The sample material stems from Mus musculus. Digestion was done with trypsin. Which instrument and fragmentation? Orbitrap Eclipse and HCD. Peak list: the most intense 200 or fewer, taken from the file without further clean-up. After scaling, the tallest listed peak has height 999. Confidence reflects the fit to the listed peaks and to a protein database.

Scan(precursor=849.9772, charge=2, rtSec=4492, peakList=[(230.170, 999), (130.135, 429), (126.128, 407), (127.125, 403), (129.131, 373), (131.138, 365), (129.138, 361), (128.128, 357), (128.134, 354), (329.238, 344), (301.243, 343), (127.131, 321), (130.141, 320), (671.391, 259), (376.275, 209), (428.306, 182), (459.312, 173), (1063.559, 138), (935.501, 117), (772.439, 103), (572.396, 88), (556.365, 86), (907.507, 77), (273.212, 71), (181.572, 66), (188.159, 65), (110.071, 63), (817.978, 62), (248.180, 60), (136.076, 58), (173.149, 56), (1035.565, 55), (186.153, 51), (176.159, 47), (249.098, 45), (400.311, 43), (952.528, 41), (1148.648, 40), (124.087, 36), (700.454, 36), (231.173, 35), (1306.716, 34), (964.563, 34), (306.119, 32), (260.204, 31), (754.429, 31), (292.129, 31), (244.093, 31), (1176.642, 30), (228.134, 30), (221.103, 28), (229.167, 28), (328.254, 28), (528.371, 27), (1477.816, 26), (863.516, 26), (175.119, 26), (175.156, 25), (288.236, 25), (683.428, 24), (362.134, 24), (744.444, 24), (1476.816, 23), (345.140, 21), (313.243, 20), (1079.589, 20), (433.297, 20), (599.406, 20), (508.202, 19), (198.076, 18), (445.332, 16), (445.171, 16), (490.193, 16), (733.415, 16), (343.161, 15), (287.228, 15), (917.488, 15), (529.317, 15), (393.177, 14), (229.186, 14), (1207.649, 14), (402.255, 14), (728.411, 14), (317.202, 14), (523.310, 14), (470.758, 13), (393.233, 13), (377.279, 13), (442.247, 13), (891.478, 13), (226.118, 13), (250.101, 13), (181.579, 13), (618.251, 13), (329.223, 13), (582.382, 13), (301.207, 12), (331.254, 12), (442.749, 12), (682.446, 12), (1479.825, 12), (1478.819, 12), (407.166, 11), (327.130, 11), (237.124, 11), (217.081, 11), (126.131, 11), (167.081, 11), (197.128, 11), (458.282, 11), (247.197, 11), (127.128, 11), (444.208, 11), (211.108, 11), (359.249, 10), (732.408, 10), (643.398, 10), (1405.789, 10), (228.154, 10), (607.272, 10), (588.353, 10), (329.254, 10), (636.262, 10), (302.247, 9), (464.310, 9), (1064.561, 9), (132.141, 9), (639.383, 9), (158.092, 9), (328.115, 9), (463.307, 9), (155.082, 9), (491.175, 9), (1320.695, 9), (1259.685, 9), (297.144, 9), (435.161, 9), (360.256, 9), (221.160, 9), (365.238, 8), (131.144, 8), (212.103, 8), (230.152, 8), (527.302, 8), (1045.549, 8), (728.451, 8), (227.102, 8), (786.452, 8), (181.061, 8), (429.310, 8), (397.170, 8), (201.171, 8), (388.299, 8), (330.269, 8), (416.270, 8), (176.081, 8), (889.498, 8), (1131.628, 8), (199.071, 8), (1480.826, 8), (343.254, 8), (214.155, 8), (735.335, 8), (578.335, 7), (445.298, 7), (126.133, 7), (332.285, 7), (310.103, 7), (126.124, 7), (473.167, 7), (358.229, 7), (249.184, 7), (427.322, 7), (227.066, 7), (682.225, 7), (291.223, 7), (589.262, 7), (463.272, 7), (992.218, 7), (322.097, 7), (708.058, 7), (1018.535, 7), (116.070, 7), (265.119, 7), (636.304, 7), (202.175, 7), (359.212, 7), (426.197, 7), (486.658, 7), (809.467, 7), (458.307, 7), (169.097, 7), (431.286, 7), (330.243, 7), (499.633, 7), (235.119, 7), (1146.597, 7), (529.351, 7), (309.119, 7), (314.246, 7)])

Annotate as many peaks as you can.
376.275 = y1+ +K(tmt), 523.310 = y2+ +M(ox), 329.238 = b1+ +(tmt)-V, 428.306 = b2+ +V, 556.365 = b3+ +Q, 671.391 = b4+ +D, 772.439 = b5+ +T, 935.501 = b6+ +Y, 1063.559 = b7+ +Q, 1176.642 = b8+ +I, 359.249 = y1-NH3+, 459.312 = y2-CH4SO+, 572.396 = y3-CH4SO+, 700.454 = y4-CH4SO+, 863.516 = y5-CH4SO+, 964.563 = y6-CH4SO+, 1079.589 = y7-CH4SO+, 1207.649 = y8-CH4SO+, 1306.716 = y9-CH4SO+, 754.429 = b5-H2O+, 917.488 = b6-H2O+, 1045.549 = b7-H2O+, 1259.685 = b9-CH4SO+, 301.243 = a1+, 400.311 = a2+, 528.371 = a3+, 643.398 = a4+, 744.444 = a5+, 907.507 = a6+, 1035.565 = a7+, 1148.648 = a8+, 817.978 = p-CH4SO++, 327.130 = int. QDT-H2O, 343.161 = int. VQD, 345.140 = int. QDT, 393.177 = int. TYQ, 444.208 = int. VQDT, 508.202 = int. QDTY, 136.076 = immonium Y, 230.170 = tag ion, 126.124 = reporter ion, 126.128 = reporter ion, 126.131 = reporter ion, 126.133 = reporter ion, 127.125 = reporter ion, 127.128 = reporter ion, 127.131 = reporter ion, 128.128 = reporter ion, 128.134 = reporter ion, 129.131 = reporter ion, 129.138 = reporter ion, 130.135 = reporter ion, 130.141 = reporter ion, 131.138 = reporter ion, 131.144 = reporter ion, 132.141 = reporter ion isotope, 231.173 = tag ion isotope, 302.247 = a1+ isotope, 330.243 = b1+ isotope, 377.279 = y1+ isotope, 429.310 = b2+ isotope, 1064.561 = b7+ isotope

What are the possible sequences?
(tmt)-VVQDTYQIM(ox)K(tmt)
Confidence in the match: secure, 99%

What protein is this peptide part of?
Hepatocyte growth factor-regulated tyrosine kinase substrate (Hgs, Q99LI8), residues 127 to 136.

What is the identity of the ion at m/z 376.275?
mz=376.275; ion=y1+; description=the last residue (K), charge 1+

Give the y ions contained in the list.
y1 and y2.